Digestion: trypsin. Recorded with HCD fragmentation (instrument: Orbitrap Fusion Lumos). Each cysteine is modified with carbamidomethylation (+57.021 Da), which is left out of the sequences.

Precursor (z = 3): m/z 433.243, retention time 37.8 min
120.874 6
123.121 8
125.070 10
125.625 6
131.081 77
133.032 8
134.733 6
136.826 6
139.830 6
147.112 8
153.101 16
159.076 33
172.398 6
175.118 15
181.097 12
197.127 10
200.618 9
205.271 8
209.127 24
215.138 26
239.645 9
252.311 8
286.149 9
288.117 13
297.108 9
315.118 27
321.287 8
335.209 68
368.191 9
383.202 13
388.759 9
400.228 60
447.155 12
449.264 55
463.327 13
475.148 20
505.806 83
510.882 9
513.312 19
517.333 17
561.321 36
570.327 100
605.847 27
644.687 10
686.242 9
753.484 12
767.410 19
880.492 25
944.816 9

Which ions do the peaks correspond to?
175.118 is y1 +R; 400.228 is y4 +PAG; 200.618 is y4++; 513.312 is y5 +I; 335.209 is y6++ +R; 449.264 is y8++ +LD; 505.806 is y9++ +I; 570.327 is y10++ +E; 605.847 is y11++ +A; 159.076 is b2 +SA; 288.117 is b3 +E; 286.149 is y3-NH3; 383.202 is y4-NH3; 561.321 is y10-H2O++; 880.492 is b8-H2O; 131.081 is a2

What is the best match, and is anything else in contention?
SAEILDRIPAGR
Estimated probability: 0.99

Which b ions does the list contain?
b2 and b3.

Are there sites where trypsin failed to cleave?
1 in total, after R7.

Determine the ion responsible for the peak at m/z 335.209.
The peak at m/z 335.209 is y6++: the last 6 residues (RIPAGR), charge 2+.